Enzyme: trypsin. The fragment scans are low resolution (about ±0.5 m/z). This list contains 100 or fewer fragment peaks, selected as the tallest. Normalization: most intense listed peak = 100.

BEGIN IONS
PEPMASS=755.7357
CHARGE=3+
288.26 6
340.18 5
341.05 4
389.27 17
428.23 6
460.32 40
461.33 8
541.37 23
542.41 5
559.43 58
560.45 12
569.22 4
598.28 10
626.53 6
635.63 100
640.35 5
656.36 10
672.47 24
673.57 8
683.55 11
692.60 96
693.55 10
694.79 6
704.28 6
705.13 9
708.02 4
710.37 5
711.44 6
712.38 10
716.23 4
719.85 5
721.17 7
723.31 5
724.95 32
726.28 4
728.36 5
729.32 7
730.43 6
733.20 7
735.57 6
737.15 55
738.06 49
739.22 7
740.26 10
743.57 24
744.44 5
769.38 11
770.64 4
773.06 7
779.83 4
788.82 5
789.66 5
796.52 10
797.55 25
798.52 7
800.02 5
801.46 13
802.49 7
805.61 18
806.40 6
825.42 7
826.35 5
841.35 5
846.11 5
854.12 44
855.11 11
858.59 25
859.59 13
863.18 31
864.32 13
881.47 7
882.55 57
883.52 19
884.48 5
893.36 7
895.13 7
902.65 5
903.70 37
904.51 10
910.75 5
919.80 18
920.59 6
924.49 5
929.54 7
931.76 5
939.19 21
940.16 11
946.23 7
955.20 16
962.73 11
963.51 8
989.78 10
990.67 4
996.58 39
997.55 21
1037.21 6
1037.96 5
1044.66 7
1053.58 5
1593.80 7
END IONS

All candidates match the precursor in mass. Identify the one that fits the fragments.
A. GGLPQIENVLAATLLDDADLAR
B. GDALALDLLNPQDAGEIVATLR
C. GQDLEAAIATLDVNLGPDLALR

Choice B, GDALALDLLNPQDAGEIVATLR.

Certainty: 0.99
Fragment assignments: 288.26 y_2; 389.27 y_3; 428.23 b_5; 460.32 y_4; 461.33 y_4 13C; 541.37 b_6; 559.43 y_5; 560.45 y_5 13C; 635.63 y_12 2+; 656.36 b_7; 672.47 y_6; 673.57 y_6 13C; 683.55 y_13-H2O 2+; 692.60 y_13 2+; 769.38 b_8; 796.52 y_15-H2O 2+; 797.55 b_16 2+; 801.46 y_7; 802.49 y_7 13C; 805.61 y_15 2+; 854.12 b_17 2+; 858.59 y_8; 859.59 y_8 13C; 863.18 y_16 2+; 882.55 b_9; 883.52 b_9 13C; 903.70 b_18 2+; 919.80 y_17 2+; 929.54 y_9; 939.19 b_19 2+; 955.20 y_18 2+; 989.78 b_20 2+; 996.58 b_10; 997.55 b_10 13C; 1044.66 y_10; 1593.80 b_16